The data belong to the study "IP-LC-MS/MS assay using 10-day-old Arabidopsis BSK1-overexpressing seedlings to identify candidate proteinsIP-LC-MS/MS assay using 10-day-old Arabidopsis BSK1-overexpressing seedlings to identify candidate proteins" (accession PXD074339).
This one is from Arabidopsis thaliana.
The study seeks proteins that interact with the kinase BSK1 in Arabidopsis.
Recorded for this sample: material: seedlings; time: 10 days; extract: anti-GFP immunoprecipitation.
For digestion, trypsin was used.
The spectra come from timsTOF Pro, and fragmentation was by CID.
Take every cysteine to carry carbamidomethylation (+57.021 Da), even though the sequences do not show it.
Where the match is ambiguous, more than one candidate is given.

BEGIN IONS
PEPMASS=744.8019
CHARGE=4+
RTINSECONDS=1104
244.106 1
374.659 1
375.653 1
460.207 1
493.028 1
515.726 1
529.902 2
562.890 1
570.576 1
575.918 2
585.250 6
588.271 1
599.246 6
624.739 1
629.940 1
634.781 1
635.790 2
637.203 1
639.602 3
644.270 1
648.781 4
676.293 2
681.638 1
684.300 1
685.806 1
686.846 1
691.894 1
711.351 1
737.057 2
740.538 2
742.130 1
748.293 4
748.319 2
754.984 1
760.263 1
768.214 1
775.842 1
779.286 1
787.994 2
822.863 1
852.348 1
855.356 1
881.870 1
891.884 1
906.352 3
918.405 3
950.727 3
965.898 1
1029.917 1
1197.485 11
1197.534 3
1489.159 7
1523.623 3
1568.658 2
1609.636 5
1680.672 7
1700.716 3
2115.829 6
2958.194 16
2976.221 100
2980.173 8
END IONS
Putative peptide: CWNCREPGHVASNCSNEGICHSCGK
Match probability: 0.90
Modifications: only the fixed ones | Calculated mass: 2975.1738 Da | Precursor error: +1.6 ppm | Intensity explained: 58% | Bond coverage: 8 of 24 | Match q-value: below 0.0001 | Order taken from the database: C1-E6, P7-G8, S12-N13, C14-E17, G18-I19, C20-K25
Peaks accounted for:
mz,ion
599.246,b9++
639.602,y17+++
648.781,b10++
684.300,b11++
748.293,y6+
881.870,y16-NH3++
906.352,b6+
918.405,y8+
1029.917,b17++
1197.485,b9+
1568.658,b13+
1609.636,y14+
1680.672,y15+
2976.221,precursor+